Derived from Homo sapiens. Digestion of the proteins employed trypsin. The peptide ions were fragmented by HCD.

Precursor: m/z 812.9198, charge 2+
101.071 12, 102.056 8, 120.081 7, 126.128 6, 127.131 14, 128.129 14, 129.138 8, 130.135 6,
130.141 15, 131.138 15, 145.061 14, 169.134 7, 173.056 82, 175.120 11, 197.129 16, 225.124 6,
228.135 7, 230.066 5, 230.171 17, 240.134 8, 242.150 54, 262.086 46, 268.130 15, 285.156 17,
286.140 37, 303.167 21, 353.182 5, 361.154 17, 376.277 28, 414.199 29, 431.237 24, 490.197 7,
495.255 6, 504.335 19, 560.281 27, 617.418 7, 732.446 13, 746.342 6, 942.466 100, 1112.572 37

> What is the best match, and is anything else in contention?
(+43.01)-ELQVGIPVADEAGQR (confidence 99%)

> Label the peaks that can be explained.
  175.120 y1
  431.237 y4
  560.281 y5
  746.342 y7
  942.466 y9
  1112.572 y11
  173.056 b1
  286.140 b2
  414.199 b3
  268.130 b2-H2O
  495.255 b4-H2O
  145.061 a1
  169.134 internal PV-CO
  197.129 internal PV
  228.135 internal QV
  242.150 internal LQ
  285.156 internal QVG
  101.071 imm. Q
  102.056 imm. E

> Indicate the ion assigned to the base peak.
The identity of the m/z 942.466 peak is y9: the last 9 residues (PVADEAGQR), charge 1+.